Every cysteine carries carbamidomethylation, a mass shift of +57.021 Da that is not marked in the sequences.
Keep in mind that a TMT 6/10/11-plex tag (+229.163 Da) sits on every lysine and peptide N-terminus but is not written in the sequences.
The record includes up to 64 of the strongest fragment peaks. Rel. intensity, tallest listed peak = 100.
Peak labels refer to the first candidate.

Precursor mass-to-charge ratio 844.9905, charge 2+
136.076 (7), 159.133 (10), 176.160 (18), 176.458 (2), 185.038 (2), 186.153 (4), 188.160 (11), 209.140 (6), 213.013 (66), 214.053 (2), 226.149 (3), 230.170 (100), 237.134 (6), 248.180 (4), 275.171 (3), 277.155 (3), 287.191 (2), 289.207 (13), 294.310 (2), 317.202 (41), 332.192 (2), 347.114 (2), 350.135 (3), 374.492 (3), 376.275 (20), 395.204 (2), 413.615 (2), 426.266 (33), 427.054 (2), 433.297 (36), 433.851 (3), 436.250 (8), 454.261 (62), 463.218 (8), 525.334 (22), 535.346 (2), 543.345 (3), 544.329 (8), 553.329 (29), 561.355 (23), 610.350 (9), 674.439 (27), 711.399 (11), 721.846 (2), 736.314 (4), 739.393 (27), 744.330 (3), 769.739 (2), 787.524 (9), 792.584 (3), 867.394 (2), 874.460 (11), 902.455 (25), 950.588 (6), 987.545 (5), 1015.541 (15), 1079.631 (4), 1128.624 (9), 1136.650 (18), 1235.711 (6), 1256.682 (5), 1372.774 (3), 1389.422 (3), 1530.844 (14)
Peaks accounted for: no ion series assigned
Best hit: no confident match
Neutral mass: 1687.966 Da

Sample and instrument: The digesting enzyme was trypsin. The data come from Q Exactive HF. Processing: isotope clusters collapsed and converted to charge 1; other peaks left as measured.